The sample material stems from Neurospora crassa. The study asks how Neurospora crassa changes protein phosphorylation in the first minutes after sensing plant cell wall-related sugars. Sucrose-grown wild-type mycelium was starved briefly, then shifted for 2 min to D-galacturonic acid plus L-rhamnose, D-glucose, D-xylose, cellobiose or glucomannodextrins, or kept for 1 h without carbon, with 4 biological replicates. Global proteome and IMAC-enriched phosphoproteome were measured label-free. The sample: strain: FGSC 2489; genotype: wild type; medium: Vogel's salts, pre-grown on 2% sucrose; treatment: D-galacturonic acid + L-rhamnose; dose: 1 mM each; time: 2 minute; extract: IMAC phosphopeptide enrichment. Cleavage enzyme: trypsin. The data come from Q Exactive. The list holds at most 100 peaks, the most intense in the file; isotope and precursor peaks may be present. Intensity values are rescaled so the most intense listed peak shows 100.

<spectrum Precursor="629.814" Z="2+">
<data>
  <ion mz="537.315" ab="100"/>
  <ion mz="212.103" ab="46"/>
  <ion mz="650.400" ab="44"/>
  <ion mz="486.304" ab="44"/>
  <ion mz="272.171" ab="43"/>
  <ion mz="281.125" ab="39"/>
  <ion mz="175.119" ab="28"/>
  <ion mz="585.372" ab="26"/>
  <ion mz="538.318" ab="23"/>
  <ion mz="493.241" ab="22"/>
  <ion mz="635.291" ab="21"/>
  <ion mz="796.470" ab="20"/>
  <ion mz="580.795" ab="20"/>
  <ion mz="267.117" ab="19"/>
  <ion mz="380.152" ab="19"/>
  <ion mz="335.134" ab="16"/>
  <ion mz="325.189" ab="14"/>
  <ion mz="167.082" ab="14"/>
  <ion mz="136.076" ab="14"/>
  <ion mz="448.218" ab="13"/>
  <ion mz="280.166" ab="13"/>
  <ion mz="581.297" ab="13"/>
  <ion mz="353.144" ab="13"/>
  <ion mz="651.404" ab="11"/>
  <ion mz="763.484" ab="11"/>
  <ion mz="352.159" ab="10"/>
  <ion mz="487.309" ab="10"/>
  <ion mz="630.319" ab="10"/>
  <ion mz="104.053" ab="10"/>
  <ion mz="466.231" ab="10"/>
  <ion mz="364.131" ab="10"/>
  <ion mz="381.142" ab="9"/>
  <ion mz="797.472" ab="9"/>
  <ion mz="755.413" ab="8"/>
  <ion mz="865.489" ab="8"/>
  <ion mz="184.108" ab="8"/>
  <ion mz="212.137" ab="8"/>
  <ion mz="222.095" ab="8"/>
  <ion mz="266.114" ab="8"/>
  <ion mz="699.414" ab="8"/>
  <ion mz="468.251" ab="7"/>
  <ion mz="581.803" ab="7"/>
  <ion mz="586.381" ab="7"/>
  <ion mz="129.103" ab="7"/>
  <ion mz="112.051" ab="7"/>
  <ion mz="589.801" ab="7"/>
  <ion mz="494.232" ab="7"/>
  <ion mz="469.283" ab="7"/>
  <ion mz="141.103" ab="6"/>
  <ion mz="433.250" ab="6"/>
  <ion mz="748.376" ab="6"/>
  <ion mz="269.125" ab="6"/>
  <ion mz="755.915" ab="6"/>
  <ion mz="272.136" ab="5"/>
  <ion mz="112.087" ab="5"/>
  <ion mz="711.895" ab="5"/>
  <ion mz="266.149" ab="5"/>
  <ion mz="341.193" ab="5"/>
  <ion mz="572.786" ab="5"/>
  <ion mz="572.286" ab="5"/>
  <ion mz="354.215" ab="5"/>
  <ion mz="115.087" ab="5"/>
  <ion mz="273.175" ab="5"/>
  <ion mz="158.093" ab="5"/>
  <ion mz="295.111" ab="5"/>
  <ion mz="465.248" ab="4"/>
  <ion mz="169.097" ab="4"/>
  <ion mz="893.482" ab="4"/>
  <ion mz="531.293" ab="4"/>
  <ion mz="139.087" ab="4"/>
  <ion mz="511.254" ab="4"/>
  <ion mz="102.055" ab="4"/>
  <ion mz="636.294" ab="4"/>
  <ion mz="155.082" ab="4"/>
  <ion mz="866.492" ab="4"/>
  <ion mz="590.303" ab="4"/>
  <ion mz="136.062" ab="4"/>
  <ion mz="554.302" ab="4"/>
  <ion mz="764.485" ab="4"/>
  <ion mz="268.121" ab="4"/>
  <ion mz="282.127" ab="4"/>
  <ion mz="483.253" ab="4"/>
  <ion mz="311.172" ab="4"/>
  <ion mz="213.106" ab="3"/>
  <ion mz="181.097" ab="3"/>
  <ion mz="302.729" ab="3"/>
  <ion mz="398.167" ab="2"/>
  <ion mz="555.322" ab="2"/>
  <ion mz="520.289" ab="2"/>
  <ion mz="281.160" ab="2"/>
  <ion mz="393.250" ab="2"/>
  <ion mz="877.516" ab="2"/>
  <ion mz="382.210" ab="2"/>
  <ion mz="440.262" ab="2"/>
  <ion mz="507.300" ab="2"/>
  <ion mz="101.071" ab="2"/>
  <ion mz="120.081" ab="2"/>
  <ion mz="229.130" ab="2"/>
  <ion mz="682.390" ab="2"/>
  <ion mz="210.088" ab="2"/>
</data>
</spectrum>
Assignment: EGPNIIPVS[Phospho]PR 99%
Modifications: phosphorylation on S9
Chemical formula: C52H88N15O19P
Calculated monoisotopic mass: 1257.6119 Da
Matched intensity: 40%
Bond coverage: 5 of 10
Source protein: J domain-containing protein (NCU04145, Q1K7L2)
Protein positions: 396-406
Protein's organism: Neurospora crassa
Observed mass: 1257.613 Da
Peak labels: 102.055 is a1, 112.087 is immonium R-NH3, 158.093 is y1-NH3, 175.119 is y1, 266.114 is b3-H2O, 269.125 is int(GPN), 272.171 is y2, 273.175 is y2 13C, 325.189 is int(PNI), 341.193 is y3-H3PO4, 380.152 is b4-H2O, 381.142 is b4-NH3, 382.210 is int(GPNI), 398.167 is b4, 440.262 is y4-H3PO4, 483.253 is a5, 493.241 is b5-H2O, 511.254 is b5, 537.315 is y5-H3PO4, 538.318 is y5-H3PO4 13C, 635.291 is y5, 636.294 is y5 13C, 650.400 is y6-H3PO4, 651.404 is y6-H3PO4 13C, 748.376 is y6, 763.484 is y7-H3PO4, 764.485 is y7-H3PO4 13C